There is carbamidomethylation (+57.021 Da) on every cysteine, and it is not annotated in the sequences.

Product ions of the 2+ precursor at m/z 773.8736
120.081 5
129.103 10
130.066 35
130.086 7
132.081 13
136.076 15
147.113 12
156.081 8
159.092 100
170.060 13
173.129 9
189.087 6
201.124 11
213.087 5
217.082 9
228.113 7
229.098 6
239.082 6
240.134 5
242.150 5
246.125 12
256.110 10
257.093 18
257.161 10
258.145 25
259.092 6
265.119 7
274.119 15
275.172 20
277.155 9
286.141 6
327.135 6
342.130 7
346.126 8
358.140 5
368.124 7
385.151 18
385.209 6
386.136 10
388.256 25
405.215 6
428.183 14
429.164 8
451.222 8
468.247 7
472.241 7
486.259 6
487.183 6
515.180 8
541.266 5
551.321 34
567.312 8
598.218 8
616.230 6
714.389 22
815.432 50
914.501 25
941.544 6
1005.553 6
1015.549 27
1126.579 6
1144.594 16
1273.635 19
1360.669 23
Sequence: WSEETVTYYLQK (confidence 0.99)
Modifications: none
Theoretical neutral mass: 1545.7351 Da
Intensity explained: 71%
Backbone bonds with an ion: 11 of 11
Protein match: Uncharacterized protein (FUG_LOCUS562294, A0A4U9F5E6)
Residues: 293-304
Neutral mass: 1545.733 Da
Stretches of unproven order: none
Fragment annotation: y1-H2O at 129.103; y1-NH3 at 130.086; imm. Y at 136.076; y1 at 147.113; imm. W at 159.092; internal-TV-CO at 173.129; internal-SE-CO at 189.087; internal-TV at 201.124; internal-SE at 217.082; internal-LQ at 242.150; a2 at 246.125; b2-H2O at 256.110; y2-H2O at 257.161; y2-NH3 at 258.145; internal-EE at 259.092; internal-TY at 265.119; b2 at 274.119; y2 at 275.172; internal-YL at 277.155; internal-YY at 327.135; internal-SEE at 346.126; b3-H2O at 385.151; y3 at 388.256; internal-YLQ at 405.215; internal-TYY at 428.183; internal-TYYL at 541.266; y4 at 551.321; y5 at 714.389; y6 at 815.432; y7 at 914.501; y8 at 1015.549; y9-H2O at 1126.579; y9 at 1144.594; y10 at 1273.635; y11 at 1360.669

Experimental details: The origin of the sample is Fusarium graminearum. Recorded for this sample: extract: stress granule-enriched fraction. Protein digestion was performed with trypsin. Note that the instrument was Q Exactive.